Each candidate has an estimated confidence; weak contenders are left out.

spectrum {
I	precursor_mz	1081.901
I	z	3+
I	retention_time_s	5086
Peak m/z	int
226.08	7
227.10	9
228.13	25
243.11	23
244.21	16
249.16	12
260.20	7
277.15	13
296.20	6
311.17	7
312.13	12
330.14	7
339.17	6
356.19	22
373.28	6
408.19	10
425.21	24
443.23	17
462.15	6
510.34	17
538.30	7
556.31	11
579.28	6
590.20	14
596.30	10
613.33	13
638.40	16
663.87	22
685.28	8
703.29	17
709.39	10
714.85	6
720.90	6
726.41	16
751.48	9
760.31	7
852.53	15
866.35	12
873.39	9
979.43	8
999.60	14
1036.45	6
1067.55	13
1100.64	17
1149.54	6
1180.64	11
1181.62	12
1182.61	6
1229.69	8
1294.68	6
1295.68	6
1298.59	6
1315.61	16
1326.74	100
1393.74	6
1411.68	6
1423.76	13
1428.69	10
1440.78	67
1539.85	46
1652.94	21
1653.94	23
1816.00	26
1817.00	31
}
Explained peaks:
1326.74,y11
1440.78,y12
1539.85,y13
1817.00,y15 isotope
1816.00,y15
228.13,b2
425.21,b4-H2O
243.11,int NQ
1653.94,y14 isotope
663.87,y11++
356.19,b3
1652.94,y14
443.23,b4
1100.64,y9
510.34,y4
638.40,y5
1315.61,b13
726.41,b7
852.53,y7
999.60,y8
1423.76,y12-NH3
613.33,b6
277.15,int IY
312.13,int NQS-H2O
249.16,int IY-CO
556.31,b5
596.30,b6-NH3
1428.69,b14
709.39,b7-NH3
751.48,y6
227.10,int PE
1229.69,y10
330.14,int NQS
538.30,b5-H2O
260.20,y2
311.17,int VNP
720.90,y12++
1411.68,b14-NH3
339.17,b3-NH3
1298.59,b13-NH3
373.28,y3
Best hit: INQSLGISDGSDQIYIVNPETFTIQHLIK, 99%
Modifications: none
Monoisotopic mass: 3242.6823 Da
Cleavages seen: 21 of 28
Protein: Glutamine cyclotransferase, putative (EHI_174990, C4LZM4)
Organism: Entamoeba histolytica
Observed mass: 3242.681 Da
Residues the ladder does not order: I1-N2, S8-Q13, I28-K29

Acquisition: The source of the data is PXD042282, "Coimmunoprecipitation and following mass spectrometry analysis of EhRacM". Material from Entamoeba histolytica HM-1:IMSS was analysed. Recorded for this sample: strain: HM-1:IMSS; material: trophozoites; genotype: empty vector (pEhEx-HA mock); treatment: DSP crosslinking; medium: BIS medium; extract: anti-HA co-immunoprecipitation eluate. Proteins were proteolysed with trypsin. Which instrument? Orbitrap Fusion Lumos.